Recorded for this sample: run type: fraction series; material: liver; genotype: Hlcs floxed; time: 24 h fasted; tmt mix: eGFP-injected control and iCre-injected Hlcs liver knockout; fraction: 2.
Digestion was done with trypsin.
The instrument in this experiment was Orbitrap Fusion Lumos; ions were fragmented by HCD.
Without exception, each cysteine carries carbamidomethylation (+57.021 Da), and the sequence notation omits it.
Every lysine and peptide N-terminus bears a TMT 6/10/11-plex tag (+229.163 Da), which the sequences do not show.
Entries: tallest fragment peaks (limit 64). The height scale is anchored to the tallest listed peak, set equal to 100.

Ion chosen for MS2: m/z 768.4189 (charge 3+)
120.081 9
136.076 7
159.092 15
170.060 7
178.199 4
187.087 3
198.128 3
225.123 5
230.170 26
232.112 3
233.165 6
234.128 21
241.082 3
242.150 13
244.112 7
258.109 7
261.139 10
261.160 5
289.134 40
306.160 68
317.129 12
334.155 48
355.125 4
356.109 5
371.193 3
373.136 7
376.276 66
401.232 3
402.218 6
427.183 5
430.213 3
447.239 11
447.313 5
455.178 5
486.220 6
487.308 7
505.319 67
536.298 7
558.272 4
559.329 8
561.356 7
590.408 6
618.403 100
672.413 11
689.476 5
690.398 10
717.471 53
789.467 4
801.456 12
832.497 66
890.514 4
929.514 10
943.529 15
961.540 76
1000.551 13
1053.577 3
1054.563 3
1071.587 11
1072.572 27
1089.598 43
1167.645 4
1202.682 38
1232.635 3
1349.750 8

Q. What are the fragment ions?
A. 376.276 y1, 447.313 y2, 561.356 y3, 690.398 y4, 789.467 y5, 890.514 y6, 1053.577 y7, 559.329 b3, 672.413 b4, 801.456 b5, 929.514 b6, 1000.551 b7, 1232.635 b9-H2O, 136.076 immonium Y, 230.170 cleaved tag

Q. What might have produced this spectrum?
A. DLTLEQAYSYTVENAK (prob. 90%)

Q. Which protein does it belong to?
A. Tryptophan--tRNA ligase, cytoplasmic (Wars1, P32921), residues 209 to 224.

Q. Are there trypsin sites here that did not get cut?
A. None present.

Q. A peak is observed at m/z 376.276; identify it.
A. m/z 376.276 is y1: the last residue (K), charge 1+.

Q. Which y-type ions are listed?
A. y1, y2, y3, y4, y5, y6 and y7.